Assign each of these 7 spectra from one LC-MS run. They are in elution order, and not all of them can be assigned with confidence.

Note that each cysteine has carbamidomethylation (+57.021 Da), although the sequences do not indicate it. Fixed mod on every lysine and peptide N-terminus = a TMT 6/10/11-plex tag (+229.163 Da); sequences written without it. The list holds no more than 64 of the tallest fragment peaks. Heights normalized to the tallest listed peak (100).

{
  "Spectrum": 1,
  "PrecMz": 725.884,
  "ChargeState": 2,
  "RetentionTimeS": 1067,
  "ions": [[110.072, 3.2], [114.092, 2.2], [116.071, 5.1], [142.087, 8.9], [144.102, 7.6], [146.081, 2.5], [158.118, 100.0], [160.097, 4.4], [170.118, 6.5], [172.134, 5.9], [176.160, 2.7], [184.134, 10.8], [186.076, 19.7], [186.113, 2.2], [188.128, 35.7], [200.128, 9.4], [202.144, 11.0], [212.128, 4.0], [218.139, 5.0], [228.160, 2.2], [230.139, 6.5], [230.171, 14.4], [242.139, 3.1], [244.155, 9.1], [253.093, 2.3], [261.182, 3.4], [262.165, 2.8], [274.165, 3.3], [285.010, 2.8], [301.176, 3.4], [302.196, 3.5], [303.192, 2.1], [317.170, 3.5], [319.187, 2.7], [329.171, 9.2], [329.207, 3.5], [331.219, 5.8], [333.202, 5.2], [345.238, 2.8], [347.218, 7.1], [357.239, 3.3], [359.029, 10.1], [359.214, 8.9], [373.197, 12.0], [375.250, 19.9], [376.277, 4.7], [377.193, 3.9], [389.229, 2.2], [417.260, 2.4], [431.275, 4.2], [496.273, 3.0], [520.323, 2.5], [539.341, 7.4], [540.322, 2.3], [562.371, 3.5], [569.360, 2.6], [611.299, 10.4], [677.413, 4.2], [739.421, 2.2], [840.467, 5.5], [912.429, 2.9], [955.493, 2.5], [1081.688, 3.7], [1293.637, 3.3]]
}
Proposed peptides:
1. EHDTAEYK (prob. 0.90)
Monoisotopic mass: 1449.7506 Da
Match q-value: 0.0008
From protein: Tyrosine-protein phosphatase non-receptor type 6 (Ptpn6, P29351)
Residues: 384-391
Peak identities: imm. H 110.072, tag ion 230.171, a(1) 331.219, b(1) 359.214, y(1) 376.277, b(2) 496.273, y(2) 539.341, b(3) 611.299, y(4) 739.421, y(5) 840.467, b(6) 912.429, y(6) 955.493

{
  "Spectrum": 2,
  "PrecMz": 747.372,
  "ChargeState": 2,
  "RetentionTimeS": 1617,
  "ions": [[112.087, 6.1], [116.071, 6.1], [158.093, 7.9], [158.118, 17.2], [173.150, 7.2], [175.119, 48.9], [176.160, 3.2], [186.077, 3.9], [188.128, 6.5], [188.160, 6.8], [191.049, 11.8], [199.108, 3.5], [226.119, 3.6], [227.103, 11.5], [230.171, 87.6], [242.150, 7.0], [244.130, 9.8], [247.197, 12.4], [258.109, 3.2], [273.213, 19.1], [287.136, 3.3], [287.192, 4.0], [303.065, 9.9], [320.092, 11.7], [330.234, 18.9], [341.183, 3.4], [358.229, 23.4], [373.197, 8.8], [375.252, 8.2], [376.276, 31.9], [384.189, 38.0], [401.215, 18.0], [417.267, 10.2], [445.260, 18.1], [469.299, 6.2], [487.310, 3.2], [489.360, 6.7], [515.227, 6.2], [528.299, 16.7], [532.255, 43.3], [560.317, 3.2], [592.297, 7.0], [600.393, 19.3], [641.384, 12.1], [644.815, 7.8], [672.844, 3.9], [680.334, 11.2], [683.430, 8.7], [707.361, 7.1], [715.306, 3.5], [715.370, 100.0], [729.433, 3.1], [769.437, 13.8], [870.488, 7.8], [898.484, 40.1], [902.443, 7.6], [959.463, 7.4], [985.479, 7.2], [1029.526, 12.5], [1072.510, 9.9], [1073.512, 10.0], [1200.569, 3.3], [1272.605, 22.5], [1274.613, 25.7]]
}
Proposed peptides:
1. QSM(ox)LQEMPER (prob. 0.99)
Monoisotopic mass: 1492.7217 Da
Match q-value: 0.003
From protein: Ubiquinol-cytochrome-c reductase complex assembly factor 3 (Uqcc3, Q8K2T4)
Residues: 36-45
Peak identities: imm. R-NH3 112.087, y(1)-NH3 158.093, y(1) 175.119, tag ion 230.171, y(2)-NH3 287.136, a(1) 330.234, b(1) 358.229, y(3)-NH3 384.189, y(3) 401.215, a(2) 417.267, b(2) 445.260, y(4)-NH3 515.227, b(3)-CH4SO 528.299, y(4) 532.255, b(3) 592.297, b(4)-CH4SO 641.384, precursor-CH4SO^2 715.370, b(5)-CH4SO 769.437, b(6)-CH4SO 898.484, y(7) 902.443, y(8)-CH4SO 985.479, b(7)-CH4SO 1029.526, y(9)-CH4SO 1072.510, y(9)-CH4SO 13C 1073.512

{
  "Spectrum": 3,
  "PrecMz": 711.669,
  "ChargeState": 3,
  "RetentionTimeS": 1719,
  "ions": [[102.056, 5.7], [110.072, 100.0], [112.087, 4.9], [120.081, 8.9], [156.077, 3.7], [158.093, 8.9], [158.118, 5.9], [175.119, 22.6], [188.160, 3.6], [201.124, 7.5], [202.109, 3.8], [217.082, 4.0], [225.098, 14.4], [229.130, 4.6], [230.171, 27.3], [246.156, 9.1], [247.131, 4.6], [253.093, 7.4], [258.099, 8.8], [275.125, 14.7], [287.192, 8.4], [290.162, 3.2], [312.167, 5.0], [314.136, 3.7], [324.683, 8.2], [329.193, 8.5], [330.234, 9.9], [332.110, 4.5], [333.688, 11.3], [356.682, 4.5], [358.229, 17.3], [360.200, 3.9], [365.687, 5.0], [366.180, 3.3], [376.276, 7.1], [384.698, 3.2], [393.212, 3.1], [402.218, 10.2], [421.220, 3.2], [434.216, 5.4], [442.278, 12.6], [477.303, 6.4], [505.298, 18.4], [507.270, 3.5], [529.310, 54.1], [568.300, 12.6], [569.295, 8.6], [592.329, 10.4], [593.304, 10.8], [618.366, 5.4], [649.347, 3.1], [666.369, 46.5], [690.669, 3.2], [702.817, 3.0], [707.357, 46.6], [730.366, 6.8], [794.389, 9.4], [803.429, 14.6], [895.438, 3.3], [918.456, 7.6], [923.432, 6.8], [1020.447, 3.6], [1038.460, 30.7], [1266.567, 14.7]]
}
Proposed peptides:
1. GAFSDSEDIDHHSLM(ox)AR (prob. 0.99)
Monoisotopic mass: 2131.9796 Da
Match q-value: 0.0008
From protein: Isoform 3 of Titin (Ttn, A2ASS6-3)
Residues: 3429-3445
Peak identities: imm. E 102.056, imm. H 110.072, imm. R-NH3 112.087, imm. F 120.081, y(1)-NH3 158.093, y(1) 175.119, int SL 201.124, int SE 217.082, int HS 225.098, y(2)-NH3 229.130, tag ion 230.171, y(2) 246.156, int HH-CO 247.131, int DH 253.093, int HH 275.125, b(1) 287.192, y(3)-CH4SO 329.193, a(2) 330.234, int DSE 332.110, y(6)-CH4SO^2 333.688, y(6)-H2O^2 356.682, b(2) 358.229, y(6)^2 365.687, int IDH 366.180, y(7)-CH4SO^2 402.218, y(7)^2 434.216, y(4)-CH4SO 442.278, a(3) 477.303, b(3) 505.298, y(5)-CH4SO 529.310, b(4) 592.329, y(5) 593.304, y(6)-CH4SO 666.369, b(5) 707.357, y(6) 730.366, b(6) 794.389, y(7)-CH4SO 803.429, a(7) 895.438, y(8)-CH4SO 918.456, b(7) 923.432, b(8)-H2O 1020.447, b(8) 1038.460, b(10) 1266.567

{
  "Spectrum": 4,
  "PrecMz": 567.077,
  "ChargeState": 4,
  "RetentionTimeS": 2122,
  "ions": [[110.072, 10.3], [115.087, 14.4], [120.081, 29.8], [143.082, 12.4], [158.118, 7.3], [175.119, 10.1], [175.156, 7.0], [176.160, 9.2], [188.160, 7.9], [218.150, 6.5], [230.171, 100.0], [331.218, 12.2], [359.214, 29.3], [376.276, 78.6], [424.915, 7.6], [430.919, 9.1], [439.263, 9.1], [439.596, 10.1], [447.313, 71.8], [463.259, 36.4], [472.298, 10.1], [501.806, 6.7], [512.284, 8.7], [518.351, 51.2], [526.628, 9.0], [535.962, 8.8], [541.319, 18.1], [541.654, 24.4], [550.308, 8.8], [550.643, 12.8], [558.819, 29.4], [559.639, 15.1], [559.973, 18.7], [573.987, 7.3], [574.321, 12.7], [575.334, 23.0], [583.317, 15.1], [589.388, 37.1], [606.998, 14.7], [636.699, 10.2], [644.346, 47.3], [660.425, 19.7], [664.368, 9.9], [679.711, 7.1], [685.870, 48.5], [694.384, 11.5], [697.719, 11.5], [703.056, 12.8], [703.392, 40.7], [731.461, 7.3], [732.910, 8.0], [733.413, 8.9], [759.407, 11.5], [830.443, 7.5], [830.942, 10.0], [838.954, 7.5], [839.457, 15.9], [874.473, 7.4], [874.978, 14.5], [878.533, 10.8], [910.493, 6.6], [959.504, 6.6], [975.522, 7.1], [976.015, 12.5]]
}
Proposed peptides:
1. EIGDKDRDFAAAAAK (prob. 0.99)
Monoisotopic mass: 2264.2733 Da
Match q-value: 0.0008
Peak identities: int AA-CO 115.087, imm. F 120.081, int AA 143.082, tag ion 230.171, a(1) 331.218, b(1) 359.214, y(1) 376.276, b(7)^3 424.915, y(2) 447.313, b(8)^3 463.259, b(2) 472.298, b(9)^3 512.284, y(3) 518.351, b(10)^3 535.962, y(11)^3 541.319, y(11)^3 13C 541.654, b(6)-NH3^2 550.308, b(6)^2 558.819, b(11)^3 559.639, b(11)^3 13C 559.973, y(9)^2 575.334, b(12)^3 583.317, y(4) 589.388, b(13)^3 606.998, b(4) 644.346, y(5) 660.425, b(8)-NH3^2 685.870, b(8)^2 694.384, y(6) 731.461, b(9)-NH3^2 759.407, b(11)-NH3^2 830.443, b(11)-NH3^2 13C 830.942, b(11)^2 838.954, b(12)^2 874.473, b(12)^2 13C 874.978, y(7) 878.533

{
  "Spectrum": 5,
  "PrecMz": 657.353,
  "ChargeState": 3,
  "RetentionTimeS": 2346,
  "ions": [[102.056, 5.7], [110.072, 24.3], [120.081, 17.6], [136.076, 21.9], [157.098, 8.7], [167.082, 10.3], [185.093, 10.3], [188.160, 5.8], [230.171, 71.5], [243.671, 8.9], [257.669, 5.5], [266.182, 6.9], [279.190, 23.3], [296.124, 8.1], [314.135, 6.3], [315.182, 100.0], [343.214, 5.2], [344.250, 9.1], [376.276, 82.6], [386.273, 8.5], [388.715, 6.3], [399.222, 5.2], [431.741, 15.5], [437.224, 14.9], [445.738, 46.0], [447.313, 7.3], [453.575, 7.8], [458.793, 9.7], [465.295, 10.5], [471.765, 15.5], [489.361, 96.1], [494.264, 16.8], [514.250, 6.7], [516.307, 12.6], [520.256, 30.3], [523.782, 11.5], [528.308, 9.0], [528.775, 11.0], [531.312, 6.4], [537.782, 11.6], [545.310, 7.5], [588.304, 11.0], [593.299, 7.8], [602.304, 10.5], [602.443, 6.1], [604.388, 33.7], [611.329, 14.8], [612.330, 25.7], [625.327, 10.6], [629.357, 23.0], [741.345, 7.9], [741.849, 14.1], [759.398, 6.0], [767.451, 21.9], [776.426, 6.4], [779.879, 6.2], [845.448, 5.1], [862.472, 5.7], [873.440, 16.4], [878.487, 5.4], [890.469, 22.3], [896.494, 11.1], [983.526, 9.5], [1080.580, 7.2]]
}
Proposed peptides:
1. RQDFNPSEYDLK (prob. 0.99)
Monoisotopic mass: 1969.0311 Da
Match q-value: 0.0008
From protein: Tether containing UBX domain for GLUT4 (Aspscr1, Q8VBT9)
Residues: 42-53
Peak identities: imm. E 102.056, imm. F 120.081, imm. Y 136.076, int PS-CO 157.098, int PS-H2O 167.082, int PS 185.093, tag ion 230.171, b(2)^2 257.669, int PSE-H2O 296.124, int PSE 314.135, b(3)^2 315.182, y(1) 376.276, b(1) 386.273, b(4)^2 388.715, b(5)-NH3^2 437.224, b(5)^2 445.738, y(2) 489.361, b(6)^2 494.264, b(7)-H2O^2 528.775, b(7)^2 537.782, b(8)-H2O^2 593.299, b(8)^2 602.304, y(3) 604.388, b(3)-NH3 612.330, b(3) 629.357, b(10)^2 741.345, b(10)^2 13C 741.849, b(4)-NH3 759.398, y(4) 767.451, b(4) 776.426, a(5) 862.472, b(5)-NH3 873.440, y(5)-H2O 878.487, b(5) 890.469, y(5) 896.494, y(6) 983.526, y(7) 1080.580

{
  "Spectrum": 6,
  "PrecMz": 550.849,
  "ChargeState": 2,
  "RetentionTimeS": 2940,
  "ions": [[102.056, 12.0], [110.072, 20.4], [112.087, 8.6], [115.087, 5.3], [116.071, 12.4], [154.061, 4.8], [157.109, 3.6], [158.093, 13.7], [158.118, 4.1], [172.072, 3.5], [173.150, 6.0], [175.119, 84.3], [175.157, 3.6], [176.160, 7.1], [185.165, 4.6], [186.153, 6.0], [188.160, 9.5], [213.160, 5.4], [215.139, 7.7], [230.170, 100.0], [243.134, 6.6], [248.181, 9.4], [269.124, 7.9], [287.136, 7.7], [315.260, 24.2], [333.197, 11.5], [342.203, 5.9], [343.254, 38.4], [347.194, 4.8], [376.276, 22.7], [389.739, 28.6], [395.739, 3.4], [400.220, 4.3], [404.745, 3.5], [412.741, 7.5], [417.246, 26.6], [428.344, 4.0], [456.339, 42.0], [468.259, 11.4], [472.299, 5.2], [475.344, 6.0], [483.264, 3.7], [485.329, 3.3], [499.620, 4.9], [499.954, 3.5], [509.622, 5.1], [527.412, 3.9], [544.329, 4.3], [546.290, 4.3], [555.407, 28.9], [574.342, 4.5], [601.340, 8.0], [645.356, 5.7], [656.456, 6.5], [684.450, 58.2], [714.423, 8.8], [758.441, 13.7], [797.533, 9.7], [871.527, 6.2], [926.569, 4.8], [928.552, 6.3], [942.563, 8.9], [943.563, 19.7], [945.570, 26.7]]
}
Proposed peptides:
1. LLVEIER (prob. 0.55)
2. LLEVIER (prob. 0.20)
Peak identities for the first candidate: imm. E 102.056, imm. R-NH3 112.087, y(1)-H2O 157.109, y(1)-NH3 158.093, y(1) 175.119, int LV-CO 185.165, int LV 213.160, int EI-CO 215.139, tag ion 230.170, int EI 243.134, y(2)-NH3 287.136, a(1) 315.260, int LVE 342.203, b(1) 343.254, y(3)-NH3 400.220, y(3) 417.246, a(2) 428.344, b(2) 456.339, a(3) 527.412, y(4) 546.290, b(3) 555.407, y(5) 645.356, a(4) 656.456, b(4) 684.450, y(6) 758.441, b(5) 797.533, b(6) 926.569

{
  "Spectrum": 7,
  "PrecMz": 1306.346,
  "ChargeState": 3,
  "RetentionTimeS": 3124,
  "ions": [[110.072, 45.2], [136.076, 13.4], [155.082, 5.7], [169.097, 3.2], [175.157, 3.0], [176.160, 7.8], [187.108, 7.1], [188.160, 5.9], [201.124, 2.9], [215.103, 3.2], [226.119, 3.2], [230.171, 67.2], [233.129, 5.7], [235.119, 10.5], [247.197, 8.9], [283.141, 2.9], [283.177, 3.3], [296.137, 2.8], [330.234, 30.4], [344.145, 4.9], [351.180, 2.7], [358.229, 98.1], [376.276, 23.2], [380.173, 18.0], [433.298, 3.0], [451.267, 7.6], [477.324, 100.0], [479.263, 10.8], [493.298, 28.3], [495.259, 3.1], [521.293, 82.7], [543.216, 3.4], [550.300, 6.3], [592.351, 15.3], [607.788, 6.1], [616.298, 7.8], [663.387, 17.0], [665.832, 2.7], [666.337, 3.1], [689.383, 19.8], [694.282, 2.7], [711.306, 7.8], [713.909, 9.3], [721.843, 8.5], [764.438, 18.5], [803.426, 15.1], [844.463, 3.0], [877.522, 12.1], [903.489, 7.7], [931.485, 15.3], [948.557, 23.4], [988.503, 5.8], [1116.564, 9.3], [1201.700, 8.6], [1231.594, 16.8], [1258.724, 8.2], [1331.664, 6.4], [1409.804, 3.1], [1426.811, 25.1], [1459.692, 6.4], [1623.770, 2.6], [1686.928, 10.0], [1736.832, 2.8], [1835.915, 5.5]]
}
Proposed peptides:
1. QYPANQGQDVEYLVTGTHPYPAGPGVALTADTK (prob. 0.99)
Monoisotopic mass: 3916.0049 Da
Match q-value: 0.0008
From protein: Pleiotropic regulator 1 (Plrg1, Q922V4)
Residues: 81-113
Peak identities: imm. H 110.072, imm. Y 136.076, int GP 155.082, int PA 169.097, int DV-CO 187.108, int VT 201.124, int DV 215.103, int PAG 226.119, tag ion 230.171, int HP 235.119, int PAN 283.141, int GTH 296.137, a(1) 330.234, int DVE 344.145, b(1) 358.229, y(1) 376.276, y(2) 477.324, int PAGPGV 479.263, a(2) 493.298, b(2) 521.293, y(3) 592.351, y(4) 663.387, b(4) 689.383, y(13)^2 713.909, y(5) 764.438, b(5) 803.426, y(6) 877.522, y(16)-H2O^2 903.489, b(6) 931.485, y(7) 948.557, b(7) 988.503, b(8) 1116.564, y(10) 1201.700, b(9) 1231.594, y(11) 1258.724, y(13) 1426.811, b(11) 1459.692, y(15) 1686.928

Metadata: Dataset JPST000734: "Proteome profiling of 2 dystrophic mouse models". The sample was prepared from Mus musculus. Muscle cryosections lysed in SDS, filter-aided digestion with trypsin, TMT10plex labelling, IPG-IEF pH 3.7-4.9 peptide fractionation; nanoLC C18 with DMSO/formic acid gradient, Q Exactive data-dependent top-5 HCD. Proteolytic enzyme: trypsin. The instrument in this experiment was Q Exactive; ions were fragmented by HCD.